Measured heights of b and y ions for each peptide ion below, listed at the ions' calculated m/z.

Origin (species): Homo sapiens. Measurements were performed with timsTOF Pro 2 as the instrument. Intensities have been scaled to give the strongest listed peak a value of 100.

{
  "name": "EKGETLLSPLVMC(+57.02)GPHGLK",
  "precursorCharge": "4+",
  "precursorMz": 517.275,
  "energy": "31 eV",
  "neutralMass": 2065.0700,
  "mz": [260.197,329.674,444.209,478.258,499.749,545.257,608.352,761.418,768.382,858.457,899.423,998.491,1208.628],
  "intensity": [35,100,44,66,14,65,74,11,59,42,32,79,47],
  "label": ["y2","b6 2+","b4","b9 2+","y9 2+","b5","y6","y14 2+","y7","b8","y8","y9","y11"]
}

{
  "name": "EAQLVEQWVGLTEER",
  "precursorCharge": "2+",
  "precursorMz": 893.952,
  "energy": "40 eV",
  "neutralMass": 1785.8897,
  "mz": [304.162,329.146,433.204,442.230,534.252,541.298,647.336,670.341,704.357,798.399,803.426,984.479,989.505,1083.547,1117.564,1246.606,1345.675],
  "intensity": [70,14,69,52,66,100,11,84,98,41,75,51,17,79,39,29,21],
  "label": ["y2","b3","y3","b4","y4","b5","y5","b6","y6","b7","y7","b8","y8","b9","y9","y10","y11"]
}

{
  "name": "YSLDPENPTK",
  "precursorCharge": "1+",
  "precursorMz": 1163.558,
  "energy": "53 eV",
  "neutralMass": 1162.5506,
  "mz": [251.103,459.256,685.352,800.378,819.352],
  "intensity": [96,70,97,79,100],
  "label": ["b2","y4","y6","y7","b7"]
}